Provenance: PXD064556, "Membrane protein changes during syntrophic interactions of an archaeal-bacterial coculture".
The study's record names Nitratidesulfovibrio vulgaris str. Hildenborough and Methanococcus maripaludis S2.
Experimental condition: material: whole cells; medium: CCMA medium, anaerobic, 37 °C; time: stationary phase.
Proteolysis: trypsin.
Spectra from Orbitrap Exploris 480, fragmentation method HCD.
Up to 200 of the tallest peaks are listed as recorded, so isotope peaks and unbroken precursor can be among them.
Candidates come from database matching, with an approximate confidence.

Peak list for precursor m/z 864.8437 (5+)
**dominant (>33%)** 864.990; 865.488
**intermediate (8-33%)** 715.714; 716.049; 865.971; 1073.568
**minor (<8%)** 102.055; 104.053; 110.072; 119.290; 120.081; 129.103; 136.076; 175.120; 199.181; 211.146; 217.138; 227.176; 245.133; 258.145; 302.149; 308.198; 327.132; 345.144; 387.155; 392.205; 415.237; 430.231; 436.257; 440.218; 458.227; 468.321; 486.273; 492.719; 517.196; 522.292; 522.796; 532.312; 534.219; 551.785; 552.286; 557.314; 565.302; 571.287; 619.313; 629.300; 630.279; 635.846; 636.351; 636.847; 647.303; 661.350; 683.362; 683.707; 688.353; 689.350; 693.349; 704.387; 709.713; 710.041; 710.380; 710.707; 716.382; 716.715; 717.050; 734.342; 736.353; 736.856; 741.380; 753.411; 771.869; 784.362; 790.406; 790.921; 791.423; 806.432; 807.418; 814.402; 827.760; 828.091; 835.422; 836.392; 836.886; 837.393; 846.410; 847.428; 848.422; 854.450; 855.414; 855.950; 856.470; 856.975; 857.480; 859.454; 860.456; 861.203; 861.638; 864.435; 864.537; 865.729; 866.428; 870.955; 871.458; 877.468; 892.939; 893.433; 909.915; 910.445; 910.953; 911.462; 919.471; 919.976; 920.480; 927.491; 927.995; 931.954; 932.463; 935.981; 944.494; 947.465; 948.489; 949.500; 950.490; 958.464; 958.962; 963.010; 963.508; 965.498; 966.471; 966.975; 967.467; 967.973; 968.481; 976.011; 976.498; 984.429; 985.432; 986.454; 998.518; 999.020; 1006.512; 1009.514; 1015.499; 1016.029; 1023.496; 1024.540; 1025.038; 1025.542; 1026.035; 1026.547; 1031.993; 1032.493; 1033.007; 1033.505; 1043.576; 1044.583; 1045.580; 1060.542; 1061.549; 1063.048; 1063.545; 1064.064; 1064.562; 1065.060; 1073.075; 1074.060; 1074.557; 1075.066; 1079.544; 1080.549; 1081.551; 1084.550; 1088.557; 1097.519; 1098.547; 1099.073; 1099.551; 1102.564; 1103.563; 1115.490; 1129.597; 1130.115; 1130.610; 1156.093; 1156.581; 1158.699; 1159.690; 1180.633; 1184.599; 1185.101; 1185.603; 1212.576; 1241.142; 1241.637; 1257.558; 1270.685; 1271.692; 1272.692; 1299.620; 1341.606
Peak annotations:
532.312 → y4
661.350 → y5 +E
1043.576 → y9
522.292 → y9++
1180.633 → y10 +H
790.921 → y14++
919.471 → y16++ +QE
976.011 → y17++ +L
1024.540 → y18++ +P
683.362 → y18+++
1073.075 → y19++ +P
715.714 → y19+++
1129.597 → y20++ +L
753.411 → y20+++
245.133 → b2 +ML
392.205 → b3 +F
693.349 → b6 +PGF
806.432 → b7 +L
877.468 → b8 +A
1079.544 → b10 +AM
931.954 → b17++
1031.993 → b19++ +AE
129.103 → y1-H2O
258.145 → y2-NH3
1016.029 → y18-NH3++
1064.562 → y19-NH3++
859.454 → b8-H2O
958.464 → b18-H2O++
958.962 → b18-NH3++
217.138 → a2
211.146 → int(LP)
302.149 → int(FPG)
308.198 → int(LPP)
415.237 → int(LFPG)
436.257 → int(PPLQ)
486.273 → int(PGFLA)
557.314 → int(PGFLAA)
565.302 → int(PPLQE)
102.055 → Imm-E
104.053 → Imm-M
110.072 → Imm-H
120.081 → Imm-F
522.796 → y9++ M+1
716.049 → y19+++ M+1
716.382 → y19+++ M+2
716.715 → y19+++ M+3
791.423 → y14++ M+1
860.456 → b8-H2O M+1
919.976 → y16++ M+1
920.480 → y16++ M+2
932.463 → b17++ M+1
1025.038 → y18++ M+1
1025.542 → y18++ M+2
1026.035 → y18++ M+3
1032.493 → b19++ M+1
1044.583 → y9 M+1
1045.580 → y9 M+2
1065.060 → y19-NH3++ M+1
1073.568 → y19++ M+1
1074.060 → y19++ M+2
1074.557 → y19++ M+3
1080.549 → b10 M+1
1081.551 → b10 M+2
Proposed sequence: MLFPGFLAAMPQKEEGDAELPPLQEGETLHPVSVEKEQK, 90%
Molecular formula: C193H303N47O61S2
Error: +7.6 ppm
Backbone bonds with an ion: 17 of 38
From protein: DNA topoisomerase 1 (topA, Q725N5)
Location: 421-459